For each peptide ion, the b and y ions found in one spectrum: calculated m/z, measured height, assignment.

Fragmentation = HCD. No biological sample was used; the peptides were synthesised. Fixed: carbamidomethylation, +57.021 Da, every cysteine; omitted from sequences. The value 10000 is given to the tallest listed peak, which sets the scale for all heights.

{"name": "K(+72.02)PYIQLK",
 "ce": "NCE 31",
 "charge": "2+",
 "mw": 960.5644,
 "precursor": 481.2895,
 "peaks": [[147.113,10000,"y1"],[761.456,8008,"y6"],[664.403,3252,"y5"],[298.176,3154,"b2"],[381.231,2460,"y6^2"],[461.239,1759,"b3"],[260.197,1428,"y2"],[501.340,966,"y4"],[388.255,954,"y3"],[702.382,877,"b5"],[574.324,654,"b4"],[815.466,420,"b6"]]}

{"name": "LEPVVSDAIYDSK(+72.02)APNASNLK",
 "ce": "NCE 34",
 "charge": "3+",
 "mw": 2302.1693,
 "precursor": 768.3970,
 "peaks": [[743.405,10000,"y7"],[814.442,4885,"y8"],[243.134,1677,"b2"],[372.206,1584,"y7^2"],[1216.617,1199,"y11"],[461.272,1138,"y4"],[532.309,965,"y5"],[1101.590,949,"y10"],[811.420,941,"b8"],[646.352,928,"y6"],[1014.558,917,"y9"],[147.113,914,"y1"],[374.240,867,"y3"],[1379.680,851,"y12"],[924.504,639,"b9"],[538.324,523,"b5"],[260.197,493,"y2"],[439.255,343,"b4"],[407.725,313,"y8^2"],[1202.594,312,"b11"],[340.187,275,"b3"]]}

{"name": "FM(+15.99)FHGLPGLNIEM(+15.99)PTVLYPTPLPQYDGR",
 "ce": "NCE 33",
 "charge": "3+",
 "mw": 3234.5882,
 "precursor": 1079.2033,
 "peaks": [[1143.579,10000,"y10"],[175.119,3633,"y1"],[1306.643,3330,"y11"],[232.140,3054,"y2"],[1046.526,2056,"y9"],[1372.672,1873,"b12"],[735.342,1804,"y6"],[945.479,1628,"y8"],[1130.545,1604,"b10"]]}

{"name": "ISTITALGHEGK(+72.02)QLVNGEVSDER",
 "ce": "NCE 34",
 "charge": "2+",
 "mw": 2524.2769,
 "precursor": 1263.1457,
 "peaks": [[304.162,10000,"y2"],[175.119,5166,"y1"],[905.396,3765,"y8"],[1502.745,2330,"y13"],[1631.787,1973,"y14"],[605.289,1848,"y5"],[302.171,1621,"b3"],[894.504,1516,"b9"],[791.353,1494,"y7"],[587.340,1268,"b6"],[1245.607,1254,"y11"],[884.927,1213,"y15^2"]]}

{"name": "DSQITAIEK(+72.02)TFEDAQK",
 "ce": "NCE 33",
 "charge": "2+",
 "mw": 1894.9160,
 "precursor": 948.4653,
 "peaks": [[1167.553,10000,"y9"],[331.125,9111,"b3"],[1452.722,7866,"y12"],[1351.674,6030,"y11"],[838.394,5396,"y7"],[1280.637,5020,"y10"],[737.346,4817,"y6"],[1038.510,4194,"y8"],[461.235,3892,"y4"],[590.278,3457,"y5"],[444.209,2705,"b4"],[147.113,2654,"y1"],[346.208,2363,"y3"],[1306.652,2273,"b11"],[653.830,1925,"b11^2"],[616.294,1862,"b6"],[203.066,1292,"b2"],[275.171,1267,"y2"],[729.378,1025,"b7"],[1565.806,933,"y13"],[545.257,906,"b5"]]}

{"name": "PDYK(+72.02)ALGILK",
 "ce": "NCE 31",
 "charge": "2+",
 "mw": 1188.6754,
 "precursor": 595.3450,
 "peaks": [[213.087,10000,"b2"],[147.113,6733,"y1"],[376.150,4387,"b3"],[260.197,4033,"y2"],[614.424,3560,"y6"],[430.302,2957,"y4"],[977.603,2383,"y8"],[817.409,2266,"b7"],[576.266,1958,"b4"],[814.540,1519,"y7"],[647.304,1368,"b5"],[489.305,1365,"y8^2"],[324.155,1121,"b5^2"],[543.386,1013,"y5"],[930.493,720,"b8"],[760.388,670,"b6"],[373.281,482,"y3"],[407.773,348,"y7^2"],[1043.577,201,"b9"]]}

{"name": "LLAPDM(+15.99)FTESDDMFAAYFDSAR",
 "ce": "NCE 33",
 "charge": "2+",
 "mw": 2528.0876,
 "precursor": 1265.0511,
 "peaks": [[333.188,10000,"y3"],[1495.616,8394,"y13"],[758.347,7344,"y6"],[829.384,7217,"y7"],[900.421,7036,"y8"],[1725.706,5757,"y15"],[595.283,5649,"y5"],[175.119,5171,"y1"],[1178.530,5122,"y10"],[1624.658,4646,"y14"],[1047.489,4631,"y9"],[227.175,4587,"b2"],[1293.557,4324,"y11"],[1408.584,3630,"y12"],[448.215,3479,"y4"],[1872.775,1501,"y16"],[246.156,1125,"y2"],[298.213,1115,"b3"]]}

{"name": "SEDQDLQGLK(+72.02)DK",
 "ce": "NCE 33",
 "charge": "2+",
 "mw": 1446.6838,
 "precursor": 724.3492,
 "peaks": [[632.361,10000,"y5"],[462.256,6074,"y3"],[217.082,5498,"b2"],[988.531,5010,"y8"],[873.504,4099,"y7"],[147.113,3867,"y1"],[262.140,3447,"y2"],[760.420,3438,"y6"],[332.109,2502,"b3"],[1231.616,2197,"y10"],[575.340,1906,"y4"],[575.194,1082,"b5"],[1116.589,849,"y9"]]}